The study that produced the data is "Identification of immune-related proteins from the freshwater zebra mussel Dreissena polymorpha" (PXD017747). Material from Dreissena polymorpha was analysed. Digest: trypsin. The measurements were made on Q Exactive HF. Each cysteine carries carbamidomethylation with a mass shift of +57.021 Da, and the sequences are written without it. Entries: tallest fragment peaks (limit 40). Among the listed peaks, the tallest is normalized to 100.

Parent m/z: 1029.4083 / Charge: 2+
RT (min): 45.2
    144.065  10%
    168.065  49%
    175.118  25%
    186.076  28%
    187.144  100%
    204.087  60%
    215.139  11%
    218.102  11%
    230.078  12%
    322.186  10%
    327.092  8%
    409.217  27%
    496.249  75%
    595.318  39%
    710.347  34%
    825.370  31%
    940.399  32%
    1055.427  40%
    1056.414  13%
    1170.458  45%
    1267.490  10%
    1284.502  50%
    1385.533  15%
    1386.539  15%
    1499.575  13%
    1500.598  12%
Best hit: TIDNDNTNDDDDDVSSFR (99%)
Modified residues: none
Molecular formula: C80H120N24O40
Calculated mass: 2056.8094 Da
Precursor mass error: -3.6 ppm
Cleavages seen: 14 of 17
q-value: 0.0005
Organism: Dreissena polymorpha
Neutral mass: 2056.802 Da
Residues whose order the peaks leave open: T1-I2, D3-D5
Fragment annotation: 175.118 (y1), 187.144 (a2), 215.139 (b2), 230.078 (internal DN), 322.186 (y2), 409.217 (y3), 496.249 (y4), 595.318 (y5), 710.347 (y6), 825.370 (y7), 940.399 (y8), 1055.427 (y9), 1170.458 (y10), 1284.502 (y11), 1385.533 (y12), 1386.539 (y12 isotope), 1499.575 (y13)